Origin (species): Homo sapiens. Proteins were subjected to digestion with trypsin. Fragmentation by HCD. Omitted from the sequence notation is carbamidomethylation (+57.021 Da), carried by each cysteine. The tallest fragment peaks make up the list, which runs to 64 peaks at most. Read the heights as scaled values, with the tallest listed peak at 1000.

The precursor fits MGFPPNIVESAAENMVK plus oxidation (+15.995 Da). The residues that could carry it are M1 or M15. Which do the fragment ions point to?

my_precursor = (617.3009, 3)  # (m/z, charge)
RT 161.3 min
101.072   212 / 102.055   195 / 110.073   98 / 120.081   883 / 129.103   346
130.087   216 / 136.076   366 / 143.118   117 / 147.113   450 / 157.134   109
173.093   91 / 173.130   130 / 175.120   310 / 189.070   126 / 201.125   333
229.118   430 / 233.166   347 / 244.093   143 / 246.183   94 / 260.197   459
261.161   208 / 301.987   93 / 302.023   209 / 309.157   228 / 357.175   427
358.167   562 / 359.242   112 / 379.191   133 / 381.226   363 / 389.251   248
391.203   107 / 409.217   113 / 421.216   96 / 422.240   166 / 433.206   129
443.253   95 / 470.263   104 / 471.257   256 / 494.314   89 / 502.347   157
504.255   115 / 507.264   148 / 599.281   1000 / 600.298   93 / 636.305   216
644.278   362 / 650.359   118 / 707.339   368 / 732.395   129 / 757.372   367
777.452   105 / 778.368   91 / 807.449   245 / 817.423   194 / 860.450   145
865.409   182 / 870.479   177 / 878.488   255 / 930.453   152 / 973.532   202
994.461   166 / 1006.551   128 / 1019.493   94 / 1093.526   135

M15 is the modified position, so the peptide reads MGFPPNIVESAAENM[Oxidation]VK. Putting the modification on M15 matches b6 at 644.278, y6 at 707.339 and b7 at 757.372; putting it on M1 does not.

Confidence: almost certain, 99%
Marked peaks: {"102.06": "imm E", "120.08": "imm F", "129.10": "y1-H2O", "130.09": "y1-NH3", "147.11": "y1", "189.07": "b2", "246.18": "y2", "309.16": "internal-PPN", "422.24": "internal-PPNI", "433.21": "y8++", "507.26": "y4", "636.31": "y5", "644.28": "b6", "707.34": "y6", "757.37": "b7", "778.37": "y7", "865.41": "y8", "930.45": "y9-CH4SO", "994.46": "y9", "1093.53": "y10"}